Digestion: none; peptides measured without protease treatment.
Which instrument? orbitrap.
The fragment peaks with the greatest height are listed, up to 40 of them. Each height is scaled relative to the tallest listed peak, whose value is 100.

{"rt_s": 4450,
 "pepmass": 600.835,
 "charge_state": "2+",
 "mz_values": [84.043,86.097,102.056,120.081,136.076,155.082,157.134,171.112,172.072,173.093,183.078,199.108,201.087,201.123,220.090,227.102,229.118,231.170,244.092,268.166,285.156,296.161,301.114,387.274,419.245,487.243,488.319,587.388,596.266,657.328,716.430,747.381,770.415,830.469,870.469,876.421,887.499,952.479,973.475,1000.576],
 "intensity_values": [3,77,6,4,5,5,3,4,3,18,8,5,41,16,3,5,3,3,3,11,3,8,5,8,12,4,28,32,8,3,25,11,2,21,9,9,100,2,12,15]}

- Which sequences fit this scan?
  EAIGNEVTRLV
Confidence: 99%

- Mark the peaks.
  887.499 → y8
86.097 → immonium L/I
201.087 → b2
587.388 → y5
488.319 → y4
716.430 → y6
830.469 → y7
173.093 → a2
201.123 → int. VT
1000.576 → y9
870.469 → y8-NH3
183.078 → b2-H2O
596.266 → b6-H2O
296.161 → b3-H2O
387.274 → y3
102.056 → a1
301.114 → int. GNE
171.112 → int. IG
285.156 → int. IGN
84.043 → immonium E-H2O
231.170 → y2
244.092 → int. NE
229.118 → int. EV
172.072 → int. GN
952.479 → b9-H2O